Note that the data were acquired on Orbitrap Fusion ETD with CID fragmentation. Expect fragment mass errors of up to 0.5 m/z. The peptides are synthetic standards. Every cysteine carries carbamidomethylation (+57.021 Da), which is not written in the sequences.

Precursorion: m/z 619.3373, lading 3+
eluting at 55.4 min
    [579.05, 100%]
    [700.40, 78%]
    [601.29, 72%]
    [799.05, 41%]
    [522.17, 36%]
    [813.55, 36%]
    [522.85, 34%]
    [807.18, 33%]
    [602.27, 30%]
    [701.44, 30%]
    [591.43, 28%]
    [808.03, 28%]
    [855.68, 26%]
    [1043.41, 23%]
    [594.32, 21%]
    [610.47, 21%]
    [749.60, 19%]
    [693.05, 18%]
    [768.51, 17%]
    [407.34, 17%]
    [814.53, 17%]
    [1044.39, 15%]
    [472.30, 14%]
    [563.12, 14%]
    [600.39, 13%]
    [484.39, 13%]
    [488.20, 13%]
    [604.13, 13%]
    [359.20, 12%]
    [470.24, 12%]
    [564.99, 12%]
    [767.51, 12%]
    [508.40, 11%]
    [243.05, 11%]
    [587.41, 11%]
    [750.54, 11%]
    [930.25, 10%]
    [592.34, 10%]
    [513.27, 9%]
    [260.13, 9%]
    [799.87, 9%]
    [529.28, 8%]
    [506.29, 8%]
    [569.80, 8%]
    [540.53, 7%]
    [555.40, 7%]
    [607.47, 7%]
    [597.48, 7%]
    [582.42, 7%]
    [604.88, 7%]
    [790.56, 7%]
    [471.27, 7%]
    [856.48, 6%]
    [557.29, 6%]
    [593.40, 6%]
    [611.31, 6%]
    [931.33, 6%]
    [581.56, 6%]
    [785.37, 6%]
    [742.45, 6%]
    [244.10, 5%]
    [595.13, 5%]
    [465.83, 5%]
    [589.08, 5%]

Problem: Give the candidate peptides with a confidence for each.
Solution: IFHDCEAGLLVELVLK (prob. 0.99)

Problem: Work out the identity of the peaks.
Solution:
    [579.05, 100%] b10 2+
    [700.40, 78%] y6
    [601.29, 72%] y5
    [799.05, 41%] b14 2+
    [522.17, 36%] b9 2+
    [813.55, 36%] y7
    [522.85, 34%] unassigned
    [807.18, 33%] unassigned
    [602.27, 30%] y5 isotope
    [701.44, 30%] y6 isotope
    [591.43, 28%] unassigned
    [808.03, 28%] unassigned
    [855.68, 26%] b15 2+
    [1043.41, 23%] b9
    [594.32, 21%] unassigned
    [610.47, 21%] unassigned
    [749.60, 19%] b13 2+
    [693.05, 18%] b12 2+
    [768.51, 17%] unassigned
    [407.34, 17%] y7 2+
    [814.53, 17%] y7 isotope
    [1044.39, 15%] b9 isotope
    [472.30, 14%] y4
    [563.12, 14%] unassigned
    [600.39, 13%] unassigned
    [484.39, 13%] unassigned
    [488.20, 13%] unassigned
    [604.13, 13%] unassigned
    [359.20, 12%] y3
    [470.24, 12%] unassigned
    [564.99, 12%] unassigned
    [767.51, 12%] unassigned
    [508.40, 11%] unassigned
    [243.05, 11%] b2-H2O or y2-NH3
    [587.41, 11%] unassigned
    [750.54, 11%] unassigned
    [930.25, 10%] b8
    [592.34, 10%] unassigned
    [513.27, 9%] b4 or b9-H2O 2+
    [260.13, 9%] y2
    [799.87, 9%] unassigned
    [529.28, 8%] unassigned
    [506.29, 8%] unassigned
    [569.80, 8%] b10-H2O 2+
    [540.53, 7%] unassigned
    [555.40, 7%] unassigned
    [607.47, 7%] unassigned
    [597.48, 7%] unassigned
    [582.42, 7%] unassigned
    [604.88, 7%] unassigned
    [790.56, 7%] unassigned
    [471.27, 7%] unassigned
    [856.48, 6%] unassigned
    [557.29, 6%] unassigned
    [593.40, 6%] unassigned
    [611.31, 6%] unassigned
    [931.33, 6%] b8 isotope
    [581.56, 6%] unassigned
    [785.37, 6%] unassigned
    [742.45, 6%] unassigned
    [244.10, 5%] unassigned
    [595.13, 5%] unassigned
    [465.83, 5%] b8 2+
    [589.08, 5%] unassigned

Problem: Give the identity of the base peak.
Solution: The peak at m/z 579.05 comes from b10 2+, that is, the first 10 residues (IFHDCEAGLL), charge 2+.